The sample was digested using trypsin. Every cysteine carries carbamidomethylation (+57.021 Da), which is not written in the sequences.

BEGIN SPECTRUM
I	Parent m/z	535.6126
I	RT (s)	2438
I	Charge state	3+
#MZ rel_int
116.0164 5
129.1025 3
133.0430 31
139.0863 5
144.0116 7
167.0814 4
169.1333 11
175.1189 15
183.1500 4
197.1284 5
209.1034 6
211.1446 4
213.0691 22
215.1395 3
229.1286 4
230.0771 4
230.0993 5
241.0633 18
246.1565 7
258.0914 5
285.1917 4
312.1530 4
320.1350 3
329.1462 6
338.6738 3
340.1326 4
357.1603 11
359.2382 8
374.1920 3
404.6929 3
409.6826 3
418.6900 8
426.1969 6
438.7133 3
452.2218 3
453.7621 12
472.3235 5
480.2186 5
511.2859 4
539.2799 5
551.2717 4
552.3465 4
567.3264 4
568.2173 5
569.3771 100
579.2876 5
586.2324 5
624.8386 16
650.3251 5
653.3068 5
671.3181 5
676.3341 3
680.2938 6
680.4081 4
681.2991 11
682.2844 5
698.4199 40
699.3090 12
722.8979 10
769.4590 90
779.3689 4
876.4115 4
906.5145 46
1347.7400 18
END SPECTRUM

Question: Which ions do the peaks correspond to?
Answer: a1 at 133.0430, internal PV-CO at 169.1333, y1 at 175.1189, internal PL-CO at 183.1500, internal PV at 197.1284, internal HA at 209.1034, internal PL at 211.1446, y2-NH3 at 229.1286, internal DN at 230.0771, a2 at 230.0993, y2 at 246.1565, b2 at 258.0914, y5 2+ at 285.1917, internal PVD at 312.1530, internal VDN at 329.1462, b3 at 357.1603, y3 at 359.2382, b7-H2O 2+ at 409.6826, b7 2+ at 418.6900, internal PVDN at 426.1969, y8 2+ at 453.7621, y4 at 472.3235, internal DNLH at 480.2186, internal PVDNL at 539.2799, y5-NH3 at 552.3465, y10 2+ at 567.3264, b5-H2O at 568.2173, y5 at 569.3771, b5 at 586.2324, y11 2+ at 624.8386, a6 at 671.3181, y6-H2O at 680.4081, b6-H2O at 681.2991, b6-NH3 at 682.2844, y6 at 698.4199, b6 at 699.3090, y13 2+ at 722.8979, y7 at 769.4590, y8 at 906.5145, y12 at 1347.7400

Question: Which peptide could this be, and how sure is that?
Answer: CPVDNLHAEPLIAR
Est. probability: 99%

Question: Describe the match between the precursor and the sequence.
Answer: Using the theoretical m/z of 535.6120, one obtains an error of +1.2 ppm.

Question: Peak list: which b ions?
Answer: b2, b3, b5, b6 and b7.